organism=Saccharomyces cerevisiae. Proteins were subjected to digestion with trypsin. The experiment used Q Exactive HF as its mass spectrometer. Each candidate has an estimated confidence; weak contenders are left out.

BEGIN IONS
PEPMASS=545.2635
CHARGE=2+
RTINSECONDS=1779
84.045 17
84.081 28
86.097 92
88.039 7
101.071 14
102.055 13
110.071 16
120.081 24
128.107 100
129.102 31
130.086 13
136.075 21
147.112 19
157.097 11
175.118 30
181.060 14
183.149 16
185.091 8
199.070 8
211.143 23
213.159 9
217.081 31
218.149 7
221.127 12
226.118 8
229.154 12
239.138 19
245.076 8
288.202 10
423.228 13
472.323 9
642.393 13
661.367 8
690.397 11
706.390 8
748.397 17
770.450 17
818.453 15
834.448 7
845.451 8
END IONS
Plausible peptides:
1. DEPSGWSLAK - 99%
Modifications: none
Theoretical neutral mass: 1088.5138 Da
Precursor mass error: -1.3 ppm
Backbone bonds with an ion: 5 of 9
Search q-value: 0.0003
Protein match: Myosin-3 (MYO3, P36006)
Taxon: Saccharomyces cerevisiae
Neutral mass: 1088.512 Da
Order taken from the database: D1-E2, G5-L8
Fragment assignments: 84.045 -> immonium E-H2O, 84.081 -> immonium K-NH3, 86.097 -> immonium L/I, 88.039 -> a1, 102.055 -> immonium E, 129.102 -> y1-H2O, 130.086 -> y1-NH3, 147.112 -> y1, 217.081 -> a2, 218.149 -> y2, 245.076 -> b2, 423.228 -> y8^2, 661.367 -> y6, 748.397 -> y7, 845.451 -> y8